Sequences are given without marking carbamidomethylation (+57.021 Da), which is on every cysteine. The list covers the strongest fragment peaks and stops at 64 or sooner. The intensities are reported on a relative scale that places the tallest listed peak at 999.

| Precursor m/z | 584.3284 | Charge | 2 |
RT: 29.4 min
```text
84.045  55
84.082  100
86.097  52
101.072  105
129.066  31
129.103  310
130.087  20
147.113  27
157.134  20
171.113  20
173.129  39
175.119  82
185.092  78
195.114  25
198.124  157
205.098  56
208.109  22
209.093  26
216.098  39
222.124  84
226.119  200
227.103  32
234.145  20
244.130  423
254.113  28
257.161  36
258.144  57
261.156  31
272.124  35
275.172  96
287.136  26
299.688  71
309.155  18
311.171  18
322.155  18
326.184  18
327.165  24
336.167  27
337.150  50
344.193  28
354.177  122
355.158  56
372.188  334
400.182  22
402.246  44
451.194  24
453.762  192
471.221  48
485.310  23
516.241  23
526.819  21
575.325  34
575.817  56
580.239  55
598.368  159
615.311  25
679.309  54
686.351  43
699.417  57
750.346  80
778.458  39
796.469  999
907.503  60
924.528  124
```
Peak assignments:
175.119 y1 +R
402.246 y3 +NI
598.368 y5 +PV
299.688 y5^2
699.417 y6 +T
796.469 y7 +P
924.528 y8 +Q
526.819 y9^2 +K
244.130 b2 +N(+0.98)K
372.188 b3 +Q
778.458 y7-H2O
907.503 y8-NH3
453.762 y8-H2O^2
226.119 b2-H2O
227.103 b2-NH3
354.177 b3-H2O
355.158 b3-NH3
344.193 a3
575.325 p-H2O^2
575.817 p-NH3^2
257.161 int KQ
309.155 int QPT-H2O
311.171 int PVN
327.165 int QPT
84.045 Imm-Q-NH3
84.082 Imm-K-NH3
86.097 Imm-L/I
101.072 Imm-Q
Possible sequences:
#1 N(+0.98)KQPTPVNIR | 0.99
Elemental formula: C50H86N16O16
Mass error: +1.3 ppm
Explained intensity: 67%
Bond coverage: 7 of 9
Protein match: Chromatin target of PRMT1 protein (CHTOP, Q9Y3Y2)
Protein positions: 29-38
Neutral mass: 1166.642 Da
Order taken from the database: P6-V7, N8-I9

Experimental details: The biological source of the sample is Homo sapiens. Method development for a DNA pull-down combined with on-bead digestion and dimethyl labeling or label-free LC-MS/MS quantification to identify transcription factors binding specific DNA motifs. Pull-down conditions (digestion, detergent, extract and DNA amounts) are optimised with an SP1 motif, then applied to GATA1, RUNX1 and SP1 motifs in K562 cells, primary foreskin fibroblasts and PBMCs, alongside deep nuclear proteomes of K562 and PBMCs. Conditions of this sample: treatment: SP1 motif DNA; method: label-free; digestion: trypsin and LysC. Peptides were generated by digestion with trypsin. The fragments were produced by HCD.